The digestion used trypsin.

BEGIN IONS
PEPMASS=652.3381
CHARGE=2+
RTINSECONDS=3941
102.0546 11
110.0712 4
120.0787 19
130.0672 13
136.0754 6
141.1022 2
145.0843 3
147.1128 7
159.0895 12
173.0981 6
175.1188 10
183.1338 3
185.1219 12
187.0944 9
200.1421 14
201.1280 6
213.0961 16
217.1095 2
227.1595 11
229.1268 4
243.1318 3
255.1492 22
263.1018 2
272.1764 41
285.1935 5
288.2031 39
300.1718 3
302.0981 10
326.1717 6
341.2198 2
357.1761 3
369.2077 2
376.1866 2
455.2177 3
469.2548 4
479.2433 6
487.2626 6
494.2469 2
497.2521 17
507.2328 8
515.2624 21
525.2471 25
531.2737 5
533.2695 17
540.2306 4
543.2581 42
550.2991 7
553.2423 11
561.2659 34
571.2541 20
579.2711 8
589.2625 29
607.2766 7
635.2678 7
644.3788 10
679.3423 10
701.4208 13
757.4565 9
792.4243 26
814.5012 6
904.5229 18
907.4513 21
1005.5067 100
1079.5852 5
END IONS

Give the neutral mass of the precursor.
Result 1302.662 Da; calc: (m/z − 1.00728) × 2.

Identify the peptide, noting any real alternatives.
WLPDLEFDIR
How sure: 0.99

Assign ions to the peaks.
mz,ion
175.1188,y1
288.2031,y2
550.2991,y4
679.3423,y5
792.4243,y6
907.4513,y7
300.1718,b2
533.2695,y4-NH3
272.1764,a2
326.1717,LPD internal
376.1866,FDI internal
102.0546,immonium E
120.0787,immonium F
159.0895,immonium W

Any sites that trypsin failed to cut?
There are none.

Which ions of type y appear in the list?
y1, y2, y4, y5, y6 and y7.